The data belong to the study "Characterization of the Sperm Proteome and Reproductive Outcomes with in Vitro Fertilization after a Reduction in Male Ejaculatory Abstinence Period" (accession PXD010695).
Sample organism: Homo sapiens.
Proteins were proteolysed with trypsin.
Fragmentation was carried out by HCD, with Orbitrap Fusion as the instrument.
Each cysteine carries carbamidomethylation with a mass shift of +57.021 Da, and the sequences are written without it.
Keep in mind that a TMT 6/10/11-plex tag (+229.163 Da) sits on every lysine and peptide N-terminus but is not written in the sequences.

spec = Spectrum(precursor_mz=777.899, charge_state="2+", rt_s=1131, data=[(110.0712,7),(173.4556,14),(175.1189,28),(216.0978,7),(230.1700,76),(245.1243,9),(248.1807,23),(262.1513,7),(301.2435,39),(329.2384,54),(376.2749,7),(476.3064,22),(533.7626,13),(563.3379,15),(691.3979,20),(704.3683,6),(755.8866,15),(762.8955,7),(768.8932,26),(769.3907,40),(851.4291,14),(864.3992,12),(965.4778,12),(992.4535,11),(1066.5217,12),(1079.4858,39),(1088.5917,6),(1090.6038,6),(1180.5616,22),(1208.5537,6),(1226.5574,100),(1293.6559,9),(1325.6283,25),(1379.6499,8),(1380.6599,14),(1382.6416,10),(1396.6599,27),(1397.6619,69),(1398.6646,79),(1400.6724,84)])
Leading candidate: VFSQCNTNISR [99%]
Formula: C62[13C]4H108N19[15N]O21S
Monoisotopic mass: 1553.7823 Da
Cleavages seen: 10 of 10
Source protein: Fibrous sheath-interacting protein 2 (FSIP2, Q5CZC0)
Protein positions: 6887-6897
Organism: Homo sapiens
Ions assigned: y1+ +R 175.1189; y2+ +S 262.1513; y6+ 704.3683; y7+ +C 864.3992; y8+ +Q 992.4535; y9+ +S 1079.4858; y10+ +F 1226.5574; b1+ +V 329.2384; b2+ +F 476.3064; b3+ +S 563.3379; b4+ +Q 691.3979; b5+ +C 851.4291; b6+ +N 965.4778; b7+ +T 1066.5217; b8+ +N 1180.5616; b9+ +I 1293.6559; y2-NH3+ 245.1243; y10-H2O+ 1208.5537; a1+ 301.2435; prec-H2O++ 768.8932; prec-NH3++ 769.3907; SQ internal 216.0978; tag ion 230.1700